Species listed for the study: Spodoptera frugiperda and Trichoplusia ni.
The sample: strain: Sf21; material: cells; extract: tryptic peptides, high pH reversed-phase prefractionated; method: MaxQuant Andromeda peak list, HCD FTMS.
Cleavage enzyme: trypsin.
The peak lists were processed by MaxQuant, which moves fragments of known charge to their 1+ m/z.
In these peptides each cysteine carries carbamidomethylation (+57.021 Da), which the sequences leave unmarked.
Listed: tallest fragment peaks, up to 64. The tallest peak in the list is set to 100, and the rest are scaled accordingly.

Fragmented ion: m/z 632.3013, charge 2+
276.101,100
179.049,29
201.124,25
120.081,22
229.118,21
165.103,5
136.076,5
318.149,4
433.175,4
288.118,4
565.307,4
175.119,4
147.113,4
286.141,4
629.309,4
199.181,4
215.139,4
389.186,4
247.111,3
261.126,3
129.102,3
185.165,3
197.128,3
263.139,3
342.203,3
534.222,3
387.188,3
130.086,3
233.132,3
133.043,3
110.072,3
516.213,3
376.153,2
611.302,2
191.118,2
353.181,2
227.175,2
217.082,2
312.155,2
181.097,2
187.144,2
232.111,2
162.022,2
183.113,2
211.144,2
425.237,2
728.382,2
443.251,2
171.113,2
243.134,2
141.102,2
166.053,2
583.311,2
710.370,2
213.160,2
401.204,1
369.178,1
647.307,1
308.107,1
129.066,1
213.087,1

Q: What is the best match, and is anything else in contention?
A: {"DLLTDAVM(ox)IPC": 0.99}

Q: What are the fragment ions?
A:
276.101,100 y2
179.049,29 y1
201.124,25 a2
120.081,22 none
229.118,21 b2
165.103,5 none
136.076,5 none
318.149,4 AVM(ox) internal
433.175,4 DAVM(ox) internal
288.118,4 TDA internal
565.307,4 none
175.119,4 none
147.113,4 none
286.141,4 DAV internal
629.309,4 b6
199.181,4 LL-CO internal
215.139,4 LT internal
389.186,4 y3
247.111,3 VM(ox) internal
261.126,3 M(ox)I internal
129.102,3 none
185.165,3 none
197.128,3 LT-H2O internal
263.139,3 none
342.203,3 b3
534.222,3 none
387.188,3 TDAV internal
130.086,3 none
233.132,3 M(ox)I-CO internal
133.043,3 C(cam) immonium
110.072,3 none
516.213,3 none
376.153,2 none
611.302,2 b6-H2O
191.118,2 none
353.181,2 none
227.175,2 LL internal
217.082,2 TD internal
312.155,2 none
181.097,2 none
187.144,2 LT-CO internal
232.111,2 none
162.022,2 none
183.113,2 none
211.144,2 IP internal
425.237,2 b4-H2O
728.382,2 b7
443.251,2 b4
171.113,2 AV internal
243.134,2 none
141.102,2 none
166.053,2 none
583.311,2 none
710.370,2 b7-H2O
213.160,2 none
401.204,1 LTDA internal
369.178,1 none
647.307,1 none
308.107,1 none
129.066,1 none
213.087,1 none

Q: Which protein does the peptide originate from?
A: E3 ubiquitin-protein ligase RBBP6 isoform X1 (LOC118264017, A0A9R0EGB7, Spodoptera frugiperda), residues 251 to 261; it is shared, with other genes numbering 2.

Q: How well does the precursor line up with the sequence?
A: The theoretical value, m/z 632.3016, yields a relative error of -0.5 ppm.

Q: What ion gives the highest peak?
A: m/z 276.101 is identified as y2, representing the last 2 residues (PC), charge 1+.